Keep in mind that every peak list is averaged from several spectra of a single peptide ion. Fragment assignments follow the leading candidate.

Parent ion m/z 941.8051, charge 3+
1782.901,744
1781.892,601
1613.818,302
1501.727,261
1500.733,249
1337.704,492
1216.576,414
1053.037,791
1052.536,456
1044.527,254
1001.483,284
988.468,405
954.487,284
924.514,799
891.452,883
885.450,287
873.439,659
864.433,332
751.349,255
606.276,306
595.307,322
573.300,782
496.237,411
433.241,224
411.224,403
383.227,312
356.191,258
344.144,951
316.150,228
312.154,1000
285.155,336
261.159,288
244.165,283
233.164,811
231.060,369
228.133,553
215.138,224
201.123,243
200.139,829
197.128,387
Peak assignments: 924.514 (y7), 1337.704 (y11), 231.060 (b2 +DD), 344.144 (b3 +L), 316.150 (a3)
Hits:
  DDLLEVAMELEN[Deamidated]IALNDPYFIEKK | possible

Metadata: Sampled organism(s): Escherichia coli. Precursor fragmentation: HCD.